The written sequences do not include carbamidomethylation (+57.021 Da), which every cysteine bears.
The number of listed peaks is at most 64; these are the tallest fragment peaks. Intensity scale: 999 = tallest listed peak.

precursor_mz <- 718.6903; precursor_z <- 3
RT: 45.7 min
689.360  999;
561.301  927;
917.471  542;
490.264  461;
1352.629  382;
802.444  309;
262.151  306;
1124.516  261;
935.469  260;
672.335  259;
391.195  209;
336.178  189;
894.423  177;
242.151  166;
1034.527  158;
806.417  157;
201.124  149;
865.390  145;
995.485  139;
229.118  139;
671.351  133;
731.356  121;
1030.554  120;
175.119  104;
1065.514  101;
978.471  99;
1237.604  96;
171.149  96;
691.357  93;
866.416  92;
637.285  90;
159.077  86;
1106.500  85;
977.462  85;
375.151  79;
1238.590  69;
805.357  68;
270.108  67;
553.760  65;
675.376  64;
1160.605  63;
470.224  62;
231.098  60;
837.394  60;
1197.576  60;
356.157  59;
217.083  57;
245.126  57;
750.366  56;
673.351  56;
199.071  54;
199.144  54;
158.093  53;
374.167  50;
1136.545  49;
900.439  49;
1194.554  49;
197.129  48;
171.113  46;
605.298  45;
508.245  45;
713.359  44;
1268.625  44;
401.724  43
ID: ASESLKDYTELDIQAVESR
Probability: 99%
PTMs: none; Intensity explained: 76%; Protein's organism: Gibberella zeae; Neutral mass: 2153.049 Da
Identified fragments:
158.093  y1-NH3+
159.077  b2+
171.113  internal AV
175.119  y1+
199.071  internal SE-H2O
201.124  internal SL
217.083  internal SE
229.118  internal LD
231.098  internal TE
242.151  internal IQ
245.126  y2-NH3+
262.151  y2+
270.108  b3-H2O+
336.178  y6-H2O++
374.167  y3-NH3+
375.151  b4+
391.195  y3+
401.724  y7++
470.224  b5-H2O+
490.264  y4+
508.245  internal KDYT
553.760  b10-H2O++
561.301  y5+
671.351  y6-H2O+
672.335  y6-NH3+
689.360  y6+
731.356  b7+
802.444  y7+
894.423  b8+
900.439  y8-NH3+
917.471  y8+
977.462  b9-H2O+
978.471  b9-H2O+ isotope
1030.554  y9+
1106.500  b10-H2O+
1124.516  b10+
1237.604  b11+
1352.629  b12+

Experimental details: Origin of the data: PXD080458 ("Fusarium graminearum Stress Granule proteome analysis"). Organism(s): Fusarium graminearum. Sample details: extract: stress granule-enriched fraction. The protease here was trypsin. The experiment used Q Exactive as its mass spectrometer.